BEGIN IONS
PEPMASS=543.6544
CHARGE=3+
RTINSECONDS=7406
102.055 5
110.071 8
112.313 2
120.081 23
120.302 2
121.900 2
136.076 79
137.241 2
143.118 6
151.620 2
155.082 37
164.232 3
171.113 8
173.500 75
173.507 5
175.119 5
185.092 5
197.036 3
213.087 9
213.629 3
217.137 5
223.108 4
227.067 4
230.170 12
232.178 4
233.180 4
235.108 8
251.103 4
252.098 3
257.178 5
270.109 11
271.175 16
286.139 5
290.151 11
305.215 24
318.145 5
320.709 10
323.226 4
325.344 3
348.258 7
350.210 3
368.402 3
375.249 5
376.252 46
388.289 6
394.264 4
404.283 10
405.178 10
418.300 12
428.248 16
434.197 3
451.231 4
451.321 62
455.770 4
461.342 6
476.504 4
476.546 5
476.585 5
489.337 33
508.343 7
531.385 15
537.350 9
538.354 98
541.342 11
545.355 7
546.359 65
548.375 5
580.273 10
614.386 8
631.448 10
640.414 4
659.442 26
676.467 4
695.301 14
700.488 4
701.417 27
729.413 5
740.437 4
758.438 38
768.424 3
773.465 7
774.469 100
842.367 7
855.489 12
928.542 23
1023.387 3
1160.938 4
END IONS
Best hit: (+304.21)-AIGIDPGYSK(+304.21), probability 0.99
Formula: C62[13C]14H123N13[15N]4O21
Mass error: -1.0 ppm
Backbone bonds with an ion: 9 of 9
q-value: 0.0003
Protein: Small glutamine-rich tetratricopeptide repeat-containing protein alpha (Sgta, Q8BJU0)
Neutral mass: 1627.941 Da
Residues the ladder does not order: none
Annotated peaks: Imm-Y (136.076); internal IG-CO (143.118); internal PG (155.082); internal IG (171.113); internal DP-CO (185.092); internal DP (213.087); internal YS-CO (223.108); internal YS (251.103); internal DPG (270.109); internal GID (286.139); cleaved tag (305.215); internal PGY (318.145); a1 (348.258); b1 (376.252); internal PGYS (405.178); y5^2+ (428.248); y1 (451.321); a2 (461.342); b2 (489.337); y2 (538.354); b3 (546.359); a4 (631.448); b4 (659.442); y3 (701.417); y4 (758.438); b5 (774.469); y5 (855.489); b7 (928.542)

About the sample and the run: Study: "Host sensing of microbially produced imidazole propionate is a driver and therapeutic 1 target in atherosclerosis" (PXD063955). The analysed material came from Mus musculus. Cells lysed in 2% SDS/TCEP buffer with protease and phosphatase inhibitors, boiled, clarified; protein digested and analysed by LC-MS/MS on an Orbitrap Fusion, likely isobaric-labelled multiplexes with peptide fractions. The protein sample was treated with trypsin for digestion. Tandem mass spectra were obtained on Orbitrap Fusion by means of HCD fragmentation.